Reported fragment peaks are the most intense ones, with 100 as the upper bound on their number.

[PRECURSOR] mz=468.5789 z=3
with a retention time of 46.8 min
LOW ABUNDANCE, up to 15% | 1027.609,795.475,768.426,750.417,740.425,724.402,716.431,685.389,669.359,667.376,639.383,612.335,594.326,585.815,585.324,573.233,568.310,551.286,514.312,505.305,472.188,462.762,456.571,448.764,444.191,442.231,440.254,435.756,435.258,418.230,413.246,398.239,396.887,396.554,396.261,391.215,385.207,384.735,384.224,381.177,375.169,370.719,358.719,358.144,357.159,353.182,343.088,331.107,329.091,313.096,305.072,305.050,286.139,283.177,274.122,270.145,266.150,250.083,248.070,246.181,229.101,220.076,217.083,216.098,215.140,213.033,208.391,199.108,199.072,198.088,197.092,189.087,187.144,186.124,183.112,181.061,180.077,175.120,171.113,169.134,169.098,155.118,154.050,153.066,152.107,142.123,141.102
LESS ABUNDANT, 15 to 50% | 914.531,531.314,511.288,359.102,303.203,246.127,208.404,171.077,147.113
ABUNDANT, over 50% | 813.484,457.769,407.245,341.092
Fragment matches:
- y1, 147.113
- y2, 246.181
- y3, 303.203
- y3^2, 152.107
- y4, 418.230
- y5, 531.314
- y6, 716.431
- y6^2, 358.719
- y7, 813.484
- y7^2, 407.245
- y8, 914.531
- y8^2, 457.769
- y9, 1027.609
- y9^2, 514.312
- y10^2, 594.326
- y10^3, 396.554
- b2, 217.083
- y7-18, 795.475
- y7-18^2, 398.239
- y8-18^2, 448.764
- y9-18^2, 505.305
- y10-18^2, 585.324
- y10-17^2, 585.815
- b2-18, 199.072
- b3-18, 359.102
- b4-18, 472.188
- b5-18, 573.233
- a2, 189.087
- int. TP-28, 171.113
- int. LT-28, 187.144
- int. TP, 199.108
- int. LT, 215.140
- int. SC[Carbamidomethyl]-28, 220.076
- int. C[Carbamidomethyl]L-28, 246.127
- int. SC[Carbamidomethyl], 248.070
- int. C[Carbamidomethyl]L, 274.122
- int. PK[Carbamidomethyl], 283.177
- int. LDG, 286.139
- int. C[Carbamidomethyl]LT-18, 357.159
- int. C[Carbamidomethyl]LT, 375.169
- int. TPK[Carbamidomethyl], 384.224
- int. LDGV, 385.207
- int. PK[Carbamidomethyl]L, 396.261
- int. PK[Carbamidomethyl]LD, 511.288
- int. PK[Carbamidomethyl]LDG, 568.310
- int. PK[Carbamidomethyl]LDGV, 667.376
- y10^3 M+1, 396.887
Assignment: ESC[Carbamidomethyl]LTPK[Carbamidomethyl]LDGVK
Posterior probability: 90%
Modified residues: carbamidomethylation on C3 and carbamidomethylation on K7; Molecular formula: C59H102N16O21S; Backbone bonds with an ion: 10 of 11; Protein's organism: Mus musculus; Order not fixed by the main ion series: E1-S2

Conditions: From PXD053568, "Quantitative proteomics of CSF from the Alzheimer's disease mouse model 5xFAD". Organism(s): Mus musculus. Sample conditions: material: cerebrospinal fluid. Digestion: trypsin. Measured on Q Exactive HF (HCD).